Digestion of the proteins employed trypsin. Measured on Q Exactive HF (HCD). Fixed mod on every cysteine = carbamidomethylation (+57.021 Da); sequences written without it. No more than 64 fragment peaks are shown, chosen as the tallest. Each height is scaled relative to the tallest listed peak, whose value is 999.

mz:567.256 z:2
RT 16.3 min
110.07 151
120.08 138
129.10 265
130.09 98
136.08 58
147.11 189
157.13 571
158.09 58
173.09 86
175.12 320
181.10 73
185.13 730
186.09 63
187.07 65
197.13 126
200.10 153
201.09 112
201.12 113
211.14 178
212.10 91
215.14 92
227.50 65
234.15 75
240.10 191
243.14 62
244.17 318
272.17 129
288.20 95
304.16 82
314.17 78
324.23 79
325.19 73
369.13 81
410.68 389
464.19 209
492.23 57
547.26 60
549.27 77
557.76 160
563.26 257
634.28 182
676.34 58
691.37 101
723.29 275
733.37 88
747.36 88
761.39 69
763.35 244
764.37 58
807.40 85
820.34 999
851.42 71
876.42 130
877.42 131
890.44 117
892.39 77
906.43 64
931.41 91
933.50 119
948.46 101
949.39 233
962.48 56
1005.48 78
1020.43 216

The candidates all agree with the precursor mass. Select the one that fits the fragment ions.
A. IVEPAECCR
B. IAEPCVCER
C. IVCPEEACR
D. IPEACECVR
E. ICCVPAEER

B, i.e. IAEPCVCER. The counts of b and y ions that match are 2 for A, 11 for B, 2 for C, 5 for D and 3 for E.

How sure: confident
Identified fragments:
a2	157.13
y1-NH3	158.09
internal AE-CO	173.09
y1	175.12
b2	185.13
internal AE	201.09
y2	304.16
b3	314.17
y6++	410.68
y3	464.19
y4	563.26
y5	723.29
y6	820.34
y7	949.39
y8	1020.43